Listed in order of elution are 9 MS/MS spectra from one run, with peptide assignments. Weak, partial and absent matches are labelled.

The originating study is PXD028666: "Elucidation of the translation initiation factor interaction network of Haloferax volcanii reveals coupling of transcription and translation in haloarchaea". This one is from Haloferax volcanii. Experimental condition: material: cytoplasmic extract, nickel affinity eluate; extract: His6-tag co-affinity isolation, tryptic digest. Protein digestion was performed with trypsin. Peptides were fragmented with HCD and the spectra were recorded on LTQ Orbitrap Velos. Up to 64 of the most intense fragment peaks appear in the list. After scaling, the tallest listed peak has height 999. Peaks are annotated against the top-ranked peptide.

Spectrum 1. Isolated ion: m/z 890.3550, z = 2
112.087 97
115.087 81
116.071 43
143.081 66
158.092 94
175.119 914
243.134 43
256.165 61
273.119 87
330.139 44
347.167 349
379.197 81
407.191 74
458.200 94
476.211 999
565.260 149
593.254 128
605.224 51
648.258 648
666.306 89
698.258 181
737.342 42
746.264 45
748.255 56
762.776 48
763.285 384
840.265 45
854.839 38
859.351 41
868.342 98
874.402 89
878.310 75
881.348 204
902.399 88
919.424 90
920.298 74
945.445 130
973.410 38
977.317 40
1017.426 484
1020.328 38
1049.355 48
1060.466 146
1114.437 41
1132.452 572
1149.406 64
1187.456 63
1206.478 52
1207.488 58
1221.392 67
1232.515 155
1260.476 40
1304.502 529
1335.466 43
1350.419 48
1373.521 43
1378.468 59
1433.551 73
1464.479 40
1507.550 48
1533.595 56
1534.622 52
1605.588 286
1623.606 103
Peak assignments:
  175.119 y1+ +R
  347.167 y3+ +GD
  476.211 y4+ +E
  648.258 y6+ +GD
  763.285 y7+ +D
  878.310 y8+ +D
  1187.456 y11+ +TAH
  1373.521 y13+ +GE
  762.776 y14++ +E[+21.9819]
  854.839 y16++ +AL
  143.081 b2+ +AA
  256.165 b3+ +L
  407.191 b4+ +E[+21.9819]
  593.254 b6+ +GE
  902.399 b9+ +TAH
  1017.426 b10+ +D
  1132.452 b11+ +D
  1304.502 b13+ +GD
  1433.551 b14+ +E
  1605.588 b16+ +GD
  158.092 y1-NH3+
  273.119 y2-NH3+
  330.139 y3-NH3+
  458.200 y4-H2O+
  746.264 y7-NH3+
  1114.437 b11-H2O+
  115.087 a2+
  379.197 a4+
  565.260 a6+
  874.402 a9+
  881.348 parent-H2O++
  112.087 imm(R-NH3)
Putative peptide: AALEGETAHDDGDEGDR + a sodium ion in place of a proton (+21.982 Da) (site open) [90%]
From protein: GTP-binding protein (JK351_06720, A0A8T5CPA8)

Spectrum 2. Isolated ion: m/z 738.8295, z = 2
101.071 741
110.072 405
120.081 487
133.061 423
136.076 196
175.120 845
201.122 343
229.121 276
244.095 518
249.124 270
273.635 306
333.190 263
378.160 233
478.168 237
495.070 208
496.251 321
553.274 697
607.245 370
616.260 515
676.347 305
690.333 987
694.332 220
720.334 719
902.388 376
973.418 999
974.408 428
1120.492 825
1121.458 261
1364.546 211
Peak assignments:
  175.120 y1+ +R
  333.190 y3+ +TG
  496.251 y4+ +Y
  553.274 y5+ +G
  690.333 y6+ +H
  902.388 y8+ +D[-18.0106]D
  973.418 y9+ +A
  1120.492 y10+ +F
  229.121 b2+ +ID
  616.260 y11-NH3++
  201.122 a2+
  244.095 int DQ
  101.071 imm(Q)
  110.072 imm(H)
  120.081 imm(F)
  136.076 imm(Y)
Putative peptide: IDQFAD[-18.0106]DHGYTGR [45%] / IDQFADD[-18.0106]HGYTGR [45%]
From protein: Putative nickel-responsive regulator (nikR, A0A558G1C1)

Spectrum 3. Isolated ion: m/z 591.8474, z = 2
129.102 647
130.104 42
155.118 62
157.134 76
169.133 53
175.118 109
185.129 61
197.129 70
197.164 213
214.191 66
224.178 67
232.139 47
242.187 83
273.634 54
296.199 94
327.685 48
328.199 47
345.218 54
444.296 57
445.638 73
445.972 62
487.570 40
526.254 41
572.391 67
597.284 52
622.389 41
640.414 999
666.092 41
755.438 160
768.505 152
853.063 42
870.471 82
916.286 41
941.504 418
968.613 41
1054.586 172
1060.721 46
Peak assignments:
  175.118 y1+ +R
  941.504 y9+
  1054.586 y10+ +L
  242.187 b2+ +KL
  328.199 y3-NH3+
  224.178 b2-H2O+
  214.191 a2+
Putative peptide: KLDEIAPAGLR [85%]
Molecular formula: C52H91N15O16 | Share of listed intensity explained: 21% | From protein: Aspartate aminotransferase family protein (JK351_02145, A0A8T5CWK1)

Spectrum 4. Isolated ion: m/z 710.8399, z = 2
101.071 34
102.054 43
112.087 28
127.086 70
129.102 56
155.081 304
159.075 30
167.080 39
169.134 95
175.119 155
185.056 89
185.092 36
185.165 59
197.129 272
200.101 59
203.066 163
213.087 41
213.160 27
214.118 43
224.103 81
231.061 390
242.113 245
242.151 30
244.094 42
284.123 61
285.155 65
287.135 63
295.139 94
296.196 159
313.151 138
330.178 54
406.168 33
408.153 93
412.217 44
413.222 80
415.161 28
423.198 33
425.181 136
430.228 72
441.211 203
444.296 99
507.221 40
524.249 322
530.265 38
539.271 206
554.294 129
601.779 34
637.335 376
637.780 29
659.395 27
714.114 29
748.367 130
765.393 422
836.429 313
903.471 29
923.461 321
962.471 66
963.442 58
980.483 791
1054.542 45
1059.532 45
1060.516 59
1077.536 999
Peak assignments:
  175.119 y1+ +R
  425.181 y3+ +M[+31.9898]S
  524.249 y4+ +V
  637.335 y5+ +I
  765.393 y6+ +Q
  836.429 y7+ +A
  923.461 y8+ +S
  980.483 y9+ +G
  1077.536 y10+ +P
  539.271 y10++
  231.061 b2+ +DD
  408.153 y3-NH3+
  507.221 y4-NH3+
  748.367 y6-NH3+
  962.471 y9-H2O+
  1059.532 y10-H2O+
  1060.516 y10-NH3+
  530.265 y10-H2O++
  203.066 a2+
  127.086 int PG-CO
  155.081 int PG
  159.075 int SA
  185.165 int IV-CO
  200.101 int AQ
  213.160 int IV
  224.103 int PGS-H2O
  242.113 int PGS
  242.151 int QI
  287.135 int SAQ
  313.151 int PGSA
  441.211 int PGSAQ
  554.294 int PGSAQI
  101.071 imm(Q)
  112.087 imm(R-NH3)
Putative peptide: DDLPGSAQIVM[+31.9898]SR [85%]
Molecular formula: C57H97N17O23S | Share of listed intensity explained: 78% | From protein: Dihydrofolate reductase HdrA (hdrA, P15093)

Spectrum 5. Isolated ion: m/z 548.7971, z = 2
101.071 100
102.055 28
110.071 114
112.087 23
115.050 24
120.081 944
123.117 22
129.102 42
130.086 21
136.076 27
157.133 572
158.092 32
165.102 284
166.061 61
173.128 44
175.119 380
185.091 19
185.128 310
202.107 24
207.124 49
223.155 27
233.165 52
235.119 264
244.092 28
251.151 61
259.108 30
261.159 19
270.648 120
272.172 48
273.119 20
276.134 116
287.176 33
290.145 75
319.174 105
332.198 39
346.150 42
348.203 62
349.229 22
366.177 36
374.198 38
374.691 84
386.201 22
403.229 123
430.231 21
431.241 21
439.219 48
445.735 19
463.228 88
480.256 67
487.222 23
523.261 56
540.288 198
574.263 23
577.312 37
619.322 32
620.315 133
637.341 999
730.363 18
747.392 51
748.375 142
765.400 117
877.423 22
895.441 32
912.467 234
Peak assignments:
  175.119 y1+ +R
  290.145 y2+ +D
  403.229 y3+ +L
  540.288 y4+ +H
  270.648 y4++
  637.341 y5+ +P
  319.174 y5++
  765.400 y6+ +Q
  912.467 y7+ +F
  185.128 b2+ +AL
  332.198 b3+ +F
  158.092 y1-NH3+
  273.119 y2-NH3+
  386.201 y3-NH3+
  523.261 y4-NH3+
  620.315 y5-NH3+
  747.392 y6-H2O+
  748.375 y6-NH3+
  374.198 y6-H2O++
  374.691 y6-NH3++
  895.441 y7-NH3+
  157.133 a2+
  207.124 int PH-CO
  223.155 int HL-CO
  233.165 int LF-CO
  235.119 int PH
  251.151 int HL
  261.159 int LF
  276.134 int FQ
  348.203 int PHL
  366.177 int HLD
  463.228 int PHLD
  101.071 imm(Q)
  110.071 imm(H)
  112.087 imm(R-NH3)
  120.081 imm(F)
Putative peptide: ALFQPHLDR [99%]
Molecular formula: C50H77N15O13 | Share of listed intensity explained: 84% | From protein: Dihydrofolate reductase HdrA (hdrA, P15093)

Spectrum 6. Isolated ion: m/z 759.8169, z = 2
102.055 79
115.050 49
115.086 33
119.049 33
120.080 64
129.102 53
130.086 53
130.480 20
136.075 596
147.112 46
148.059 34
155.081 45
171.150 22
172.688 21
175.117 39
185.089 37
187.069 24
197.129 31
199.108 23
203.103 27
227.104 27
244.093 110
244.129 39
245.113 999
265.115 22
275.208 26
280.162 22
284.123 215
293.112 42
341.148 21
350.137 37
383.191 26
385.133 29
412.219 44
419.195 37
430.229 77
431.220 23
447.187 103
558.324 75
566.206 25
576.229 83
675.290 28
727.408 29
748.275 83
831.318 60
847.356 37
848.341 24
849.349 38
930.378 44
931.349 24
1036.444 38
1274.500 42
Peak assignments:
  148.059 y1+ +E
  245.113 y2+ +P
  197.129 b2+ +VP
  383.191 b4+ +GE
  675.290 b6+ +YE
  847.356 b8+ +GD
  1274.500 b11+ +TYY
  227.104 y2-H2O+
  930.378 b9-H2O+
  155.081 int PG
  187.069 int GE
  265.115 int TY
  284.123 int PGE
  293.112 int EY
  447.187 int PGEY
  576.229 int PGEYE
  102.055 imm(E)
  136.075 imm(Y)
Putative peptide: VPGEYEGDTYYPE [99%]
Molecular formula: C69H91N13O26 | Share of listed intensity explained: 64% | From protein: Dihydrofolate reductase HdrA (hdrA, P15093)

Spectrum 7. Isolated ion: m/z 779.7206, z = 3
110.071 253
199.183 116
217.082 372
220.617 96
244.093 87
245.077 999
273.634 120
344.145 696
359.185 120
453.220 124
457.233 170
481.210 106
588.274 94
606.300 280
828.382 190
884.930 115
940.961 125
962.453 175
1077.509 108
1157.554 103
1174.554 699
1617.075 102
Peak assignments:
  606.300 y5+
  962.453 y8+ +QLD
  1077.509 y9+ +D
  1174.554 y10+ +P
  940.961 y17++
  245.077 b2+ +DE
  344.145 b3+ +V
  457.233 b4+ +I
  359.185 y2-H2O+
  217.082 a2+
  244.093 int DQ
  110.071 imm(H)
Putative peptide: DEVILIGATNHPDQLDSAAW[+15.9949]R [35%]

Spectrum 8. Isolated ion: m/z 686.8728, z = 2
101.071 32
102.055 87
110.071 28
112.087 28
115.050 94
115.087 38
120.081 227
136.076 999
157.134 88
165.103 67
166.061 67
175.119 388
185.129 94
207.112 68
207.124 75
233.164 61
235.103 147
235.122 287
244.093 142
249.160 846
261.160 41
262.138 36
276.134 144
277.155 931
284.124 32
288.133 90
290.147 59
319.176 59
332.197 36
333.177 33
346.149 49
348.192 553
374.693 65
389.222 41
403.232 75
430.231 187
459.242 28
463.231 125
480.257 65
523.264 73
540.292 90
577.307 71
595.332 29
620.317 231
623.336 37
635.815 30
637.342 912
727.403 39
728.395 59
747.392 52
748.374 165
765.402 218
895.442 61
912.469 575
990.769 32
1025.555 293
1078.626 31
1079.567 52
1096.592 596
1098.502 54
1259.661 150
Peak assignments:
  175.119 y1+ +R
  290.147 y2+ +D
  403.232 y3+ +L
  540.292 y4+ +H
  637.342 y5+ +P
  319.176 y5++
  765.402 y6+ +Q
  912.469 y7+ +F
  1025.555 y8+ +L
  1096.592 y9+ +A
  1259.661 y10+ +Y
  277.155 b2+ +IY
  348.192 b3+ +A
  523.264 y4-NH3+
  620.317 y5-NH3+
  747.392 y6-H2O+
  748.374 y6-NH3+
  374.693 y6-NH3++
  895.442 y7-NH3+
  1079.567 y9-NH3+
  249.160 a2+
  157.134 int AL-CO
  185.129 int AL
  207.124 int PH-CO
  233.164 int LF-CO
  235.122 int PH
  261.160 int LF
  276.134 int FQ
  332.197 int ALF
  389.222 int LFQ
  463.231 int PHLD
  101.071 imm(Q)
  110.071 imm(H)
  112.087 imm(R-NH3)
  120.081 imm(F)
  136.076 imm(Y)
Putative peptide: IYALFQPHLDR [99%]
Molecular formula: C65H97N17O16 | Share of listed intensity explained: 84% | From protein: Dihydrofolate reductase HdrA (hdrA, P15093)

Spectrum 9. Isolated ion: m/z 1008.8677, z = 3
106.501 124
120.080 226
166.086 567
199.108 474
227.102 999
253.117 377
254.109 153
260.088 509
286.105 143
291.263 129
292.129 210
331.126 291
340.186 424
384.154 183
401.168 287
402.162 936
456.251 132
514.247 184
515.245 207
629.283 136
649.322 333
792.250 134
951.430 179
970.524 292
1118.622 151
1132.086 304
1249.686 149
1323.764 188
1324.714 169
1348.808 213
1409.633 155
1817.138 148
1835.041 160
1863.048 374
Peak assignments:
  166.086 y1+ +F
  253.117 y2+ +S
  649.322 y6+
  260.088 b3+ +SGD
  331.126 b4+ +A
  402.162 b5+ +A
  515.245 b6+ +I
  970.524 b10+
  1323.764 b13+ +PQK
  1863.048 b18+
  1132.086 b22++
  292.129 y3-H2O+
  384.154 b5-H2O+
  1835.041 a18+
  199.108 int EP-CO
  227.102 int EP
  340.186 int IEP
  401.168 int EPSS
  514.247 int PSSEI
  120.080 imm(F)
Putative peptide: SGDAAIVTVRPQKPLSIEPSSEIPELGSF [90%]
Molecular formula: C134H218N34O45 | Share of listed intensity explained: 78%